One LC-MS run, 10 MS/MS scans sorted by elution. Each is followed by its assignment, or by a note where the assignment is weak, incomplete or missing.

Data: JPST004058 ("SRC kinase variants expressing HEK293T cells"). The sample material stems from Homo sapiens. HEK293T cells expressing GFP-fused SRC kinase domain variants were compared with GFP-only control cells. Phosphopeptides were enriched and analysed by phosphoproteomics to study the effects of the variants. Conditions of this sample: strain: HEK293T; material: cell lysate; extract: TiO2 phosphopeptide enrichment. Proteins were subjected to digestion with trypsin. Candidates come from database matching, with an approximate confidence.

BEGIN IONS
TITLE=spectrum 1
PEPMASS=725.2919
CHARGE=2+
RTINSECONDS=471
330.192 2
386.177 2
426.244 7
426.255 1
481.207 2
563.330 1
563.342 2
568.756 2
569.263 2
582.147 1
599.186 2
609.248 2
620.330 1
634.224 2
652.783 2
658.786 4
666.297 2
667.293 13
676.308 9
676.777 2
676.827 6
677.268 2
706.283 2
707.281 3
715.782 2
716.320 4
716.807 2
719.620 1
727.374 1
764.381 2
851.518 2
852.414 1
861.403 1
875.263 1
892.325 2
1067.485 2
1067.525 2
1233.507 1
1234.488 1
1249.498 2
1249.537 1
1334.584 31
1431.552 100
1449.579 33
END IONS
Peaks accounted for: 426.244 y(4), 620.330 y(6) +GH, 764.381 y(8) +SG, 1067.485 y(11) +TDS, 1234.488 y(12) +S(ph), 568.756 y(12)-98(2+), 582.147 b(5)-17, 676.308 prec-98(2+), 1449.579 prec, 569.263 y(12)-98(2+) iso1
First choice: QSS(ph)TDSSGGHPGPR
Reliability: 0.85

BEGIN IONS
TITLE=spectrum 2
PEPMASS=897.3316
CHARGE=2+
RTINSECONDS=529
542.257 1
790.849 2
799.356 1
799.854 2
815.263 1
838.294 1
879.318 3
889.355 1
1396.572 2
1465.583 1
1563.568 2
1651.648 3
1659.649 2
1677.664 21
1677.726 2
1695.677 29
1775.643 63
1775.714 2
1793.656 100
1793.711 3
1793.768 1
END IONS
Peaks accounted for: 542.257 y(4), 838.294 y(6) +T(ph)D, 1396.572 y(11), 1563.568 y(12) +S(ph), 1465.583 y(12)-98, 815.263 b(13)-18(2+), 1793.656 prec
First choice: ETS(ph)VSKEDT(ph)DHEEK
Reliability: 0.70
Other contenders: ETSVS(ph)KEDT(ph)DHEEK (0.10); ETS(ph)VS(ph)KEDTDHEEK (0.05)

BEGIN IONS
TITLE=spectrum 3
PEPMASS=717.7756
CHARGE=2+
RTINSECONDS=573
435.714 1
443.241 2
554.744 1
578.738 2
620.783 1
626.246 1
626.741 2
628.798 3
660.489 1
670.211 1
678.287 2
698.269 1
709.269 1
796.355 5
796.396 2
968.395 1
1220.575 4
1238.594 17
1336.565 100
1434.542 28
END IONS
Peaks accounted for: 443.241 y(4), 968.395 y(8), 435.714 y(8)-98(2+), 709.269 prec-17(2+), 1434.542 prec
First choice: IS(ph)GEDRSS(ph)PGNR
Reliability: 0.50
Other contenders: IS(ph)GEDRS(ph)SPGNR (0.10)

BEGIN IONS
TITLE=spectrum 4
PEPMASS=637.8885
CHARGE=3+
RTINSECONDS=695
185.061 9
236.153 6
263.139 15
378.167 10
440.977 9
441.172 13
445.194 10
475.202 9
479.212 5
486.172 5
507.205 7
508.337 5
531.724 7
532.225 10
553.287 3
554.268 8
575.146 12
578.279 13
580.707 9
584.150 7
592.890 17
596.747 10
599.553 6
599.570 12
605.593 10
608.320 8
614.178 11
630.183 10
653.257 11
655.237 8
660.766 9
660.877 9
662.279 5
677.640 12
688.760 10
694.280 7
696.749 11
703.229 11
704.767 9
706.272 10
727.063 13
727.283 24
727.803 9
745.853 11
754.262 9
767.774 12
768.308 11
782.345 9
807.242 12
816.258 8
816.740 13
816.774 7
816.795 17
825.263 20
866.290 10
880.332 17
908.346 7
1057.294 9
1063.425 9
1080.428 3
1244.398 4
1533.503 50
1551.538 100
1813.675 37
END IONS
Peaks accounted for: 694.280 y(5), 880.332 y(7) +GE, 703.229 y(11)(2+), 825.263 y(13)(2+) +DE, 263.139 b(2) +YV, 378.167 b(3) +D, 507.205 b(4) +E, 782.345 y(7)-98, 630.183 y(10)-17(2+), 1551.538 y(13)-98, 816.258 y(13)-18(2+), 816.740 y(13)-17(2+), 866.290 y(14)-17(2+), 479.212 a(4)
First choice: YVDEENS(ph)DGETS(ph)NHR
Reliability: 0.60
Other contenders: YVDEENS(ph)DGET(ph)SNHR (0.30)

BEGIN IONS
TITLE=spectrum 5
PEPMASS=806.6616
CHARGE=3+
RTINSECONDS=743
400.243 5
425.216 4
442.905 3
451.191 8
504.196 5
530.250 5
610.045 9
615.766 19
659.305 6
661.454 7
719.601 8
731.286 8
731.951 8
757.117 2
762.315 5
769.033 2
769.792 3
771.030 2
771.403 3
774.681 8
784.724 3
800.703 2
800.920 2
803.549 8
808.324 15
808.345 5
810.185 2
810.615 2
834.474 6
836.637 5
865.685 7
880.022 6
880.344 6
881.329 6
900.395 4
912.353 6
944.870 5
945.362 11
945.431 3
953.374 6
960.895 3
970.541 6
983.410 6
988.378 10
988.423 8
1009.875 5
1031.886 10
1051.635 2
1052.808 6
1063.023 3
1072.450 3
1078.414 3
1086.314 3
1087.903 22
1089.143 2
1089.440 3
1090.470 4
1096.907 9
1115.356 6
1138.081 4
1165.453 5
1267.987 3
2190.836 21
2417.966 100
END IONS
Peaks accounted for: 615.766 y(11)(2+), 880.344 y(16)(2+), 944.870 y(17)(2+) +E, 988.378 y(18)(2+) +S, 1031.886 y(19)(2+) +S, 2190.836 y(20) +Q, 530.250 b(5), 659.305 b(6) +E, 1009.875 b(18)(2+), 451.191 y(8)-17(2+), 425.216 b(4)-18, 1090.470 b(11)-98, 960.895 b(18)-98(2+), 1078.414 b(20)-17(2+), 2417.966 prec
First choice: VQQSSESSTSS(ph)PSQHEAT(ph)PGAR
Reliability: 0.35
Other contenders: VQQSSES(ph)STSSPSQHEAT(ph)PGAR (0.15); VQQSSESS(ph)TSSPSQHEAT(ph)PGAR (0.10); VQQSSESSTS(ph)SPSQHEAT(ph)PGAR (0.10)

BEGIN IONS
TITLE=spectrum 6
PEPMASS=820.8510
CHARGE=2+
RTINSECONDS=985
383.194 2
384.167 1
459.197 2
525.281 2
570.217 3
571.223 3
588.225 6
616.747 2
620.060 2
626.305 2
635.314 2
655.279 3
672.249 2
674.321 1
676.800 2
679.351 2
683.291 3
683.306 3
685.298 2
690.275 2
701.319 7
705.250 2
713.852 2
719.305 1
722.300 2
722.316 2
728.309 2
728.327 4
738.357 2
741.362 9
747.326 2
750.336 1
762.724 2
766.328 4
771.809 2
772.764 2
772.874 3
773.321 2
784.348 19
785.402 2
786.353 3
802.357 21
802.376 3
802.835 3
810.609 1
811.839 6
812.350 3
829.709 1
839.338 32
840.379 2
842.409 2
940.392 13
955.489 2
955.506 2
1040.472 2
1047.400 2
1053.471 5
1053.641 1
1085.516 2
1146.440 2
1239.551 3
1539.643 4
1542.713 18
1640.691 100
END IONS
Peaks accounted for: 839.338 y(7), 940.392 y(8) +T, 1053.471 y(9) +L, 1239.551 y(11) +GE, 588.225 b(6), 701.319 b(7) +L, 802.357 b(8) +T, 741.362 y(7)-98, 842.409 y(8)-98, 955.489 y(9)-98, 635.314 y(12)-98(2+), 719.305 y(13)-17(2+), 747.326 y(14)-18(2+), 570.217 b(6)-18, 683.306 b(7)-18, 784.348 b(8)-18, 811.839 prec-18(2+), 812.350 prec-17(2+), 1640.691 prec
First choice: EGSQGELTPANS(ph)QSR
Reliability: 0.50
Other contenders: EGSQGELTPANSQS(ph)R (0.35)

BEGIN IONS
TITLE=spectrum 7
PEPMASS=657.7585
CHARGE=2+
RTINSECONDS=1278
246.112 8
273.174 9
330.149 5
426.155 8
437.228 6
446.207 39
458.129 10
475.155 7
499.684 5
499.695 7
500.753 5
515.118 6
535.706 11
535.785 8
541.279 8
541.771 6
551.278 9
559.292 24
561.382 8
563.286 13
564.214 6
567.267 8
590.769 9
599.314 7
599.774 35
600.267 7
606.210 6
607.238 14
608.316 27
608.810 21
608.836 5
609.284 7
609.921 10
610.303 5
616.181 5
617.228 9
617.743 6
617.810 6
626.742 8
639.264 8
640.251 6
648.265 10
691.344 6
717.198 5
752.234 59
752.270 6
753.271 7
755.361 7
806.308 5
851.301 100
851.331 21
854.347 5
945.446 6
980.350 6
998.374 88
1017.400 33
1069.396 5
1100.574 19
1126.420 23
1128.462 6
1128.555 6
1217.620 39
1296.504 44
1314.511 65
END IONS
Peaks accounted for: 752.234 y(5), 851.301 y(6) +V, 426.155 y(6)(2+), 998.374 y(7) +F, 499.684 y(7)(2+), 1069.396 y(8) +A, 1126.420 y(9) +G, 607.238 y(10)(2+) +S, 246.112 b(3) +TSG, 563.286 b(6) +AFV, 806.308 b(7) +Y(ph), 980.350 y(7)-18, 446.207 b(5)-18, 1314.511 prec
First choice: TSGAFVY(ph)DC(cam)SK
Reliability: 0.98

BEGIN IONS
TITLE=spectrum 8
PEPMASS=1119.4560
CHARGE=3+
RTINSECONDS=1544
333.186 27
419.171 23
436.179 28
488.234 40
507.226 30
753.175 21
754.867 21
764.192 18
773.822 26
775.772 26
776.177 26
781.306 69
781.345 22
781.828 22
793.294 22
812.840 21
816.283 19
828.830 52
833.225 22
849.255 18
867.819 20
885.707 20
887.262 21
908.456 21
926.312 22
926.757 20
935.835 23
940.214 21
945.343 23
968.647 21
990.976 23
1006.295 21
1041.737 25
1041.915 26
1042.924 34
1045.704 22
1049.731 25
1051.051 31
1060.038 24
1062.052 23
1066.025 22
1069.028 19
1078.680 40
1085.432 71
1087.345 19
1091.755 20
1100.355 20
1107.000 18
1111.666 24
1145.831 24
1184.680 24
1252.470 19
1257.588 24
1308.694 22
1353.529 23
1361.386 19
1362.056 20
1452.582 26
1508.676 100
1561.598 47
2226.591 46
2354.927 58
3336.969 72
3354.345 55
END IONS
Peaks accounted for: 333.186 y(3) +ASR, 828.830 y(16)(2+), 1041.915 y(20)(2+), 1085.432 y(21)(2+) +S, 2354.927 y(24) +GAG, 436.179 b(5)-18, 507.226 b(6)-18
First choice: (pyro)-QPGSTAQYDAGAGSPEAEPTDSDS(ph)PPSSSADASR
Reliability: 0.35
Other contenders: (pyro)-QPGSTAQYDAGAGSPEAEPTDSDSPPSS(ph)SADASR (0.05); (pyro)-QPGSTAQYDAGAGSPEAEPTDS(ph)DSPPSSSADASR (0.05)

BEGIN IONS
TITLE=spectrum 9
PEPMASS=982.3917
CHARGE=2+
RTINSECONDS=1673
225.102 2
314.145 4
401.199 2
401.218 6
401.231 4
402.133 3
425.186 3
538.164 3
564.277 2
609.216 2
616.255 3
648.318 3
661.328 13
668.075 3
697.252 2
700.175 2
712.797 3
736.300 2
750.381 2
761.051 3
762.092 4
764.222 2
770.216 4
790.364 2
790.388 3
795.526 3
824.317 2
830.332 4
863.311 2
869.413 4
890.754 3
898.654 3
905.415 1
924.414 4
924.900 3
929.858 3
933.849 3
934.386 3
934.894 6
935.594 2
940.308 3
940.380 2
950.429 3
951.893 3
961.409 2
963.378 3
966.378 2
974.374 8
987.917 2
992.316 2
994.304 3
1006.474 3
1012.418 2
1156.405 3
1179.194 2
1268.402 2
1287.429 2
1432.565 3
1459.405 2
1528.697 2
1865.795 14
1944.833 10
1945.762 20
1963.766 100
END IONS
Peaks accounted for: 401.218 y(3) +PER, 564.277 y(4) +Y, 661.328 y(5) +P, 790.364 y(6) +E, 314.145 b(3) +QNA, 940.308 b(8), 1006.474 y(8)-18, 712.797 y(12)-98(2+), 225.102 b(2)-18, 425.186 b(4)-17, 1156.405 b(10)-18, 1963.766 prec
First choice: QNAQS(ph)SDESFEPYPER
Reliability: 0.35
Other contenders: QNAQSS(ph)DESFEPYPER (0.30); QNAQSSDES(ph)FEPYPER (0.25)

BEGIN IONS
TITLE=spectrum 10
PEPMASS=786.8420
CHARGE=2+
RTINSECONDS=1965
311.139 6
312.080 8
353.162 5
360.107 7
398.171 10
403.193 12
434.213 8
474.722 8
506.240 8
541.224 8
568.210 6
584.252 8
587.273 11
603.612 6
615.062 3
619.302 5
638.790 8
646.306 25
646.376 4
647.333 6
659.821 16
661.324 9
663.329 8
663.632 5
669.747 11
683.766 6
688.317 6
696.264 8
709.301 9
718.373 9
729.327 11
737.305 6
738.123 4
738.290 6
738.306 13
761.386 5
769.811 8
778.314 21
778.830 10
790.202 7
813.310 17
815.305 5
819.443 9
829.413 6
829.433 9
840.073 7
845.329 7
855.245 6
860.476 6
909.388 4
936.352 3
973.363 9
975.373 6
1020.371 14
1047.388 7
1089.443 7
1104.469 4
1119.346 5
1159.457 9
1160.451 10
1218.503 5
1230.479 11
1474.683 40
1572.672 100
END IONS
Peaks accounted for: 434.213 y(3) +MQR, 646.306 y(5) +PD, 813.310 y(6) +S(ph), 1089.443 y(8) +YL, 1218.503 y(9) +E, 737.305 y(12)(2+) +GPT, 659.821 y(11)-98(2+), 688.317 y(12)-98(2+), 829.413 b(8)-98, 909.388 b(8)-18, 778.314 prec-17(2+)
First choice: VGPTEYLS(ph)PDMQR
Reliability: 0.99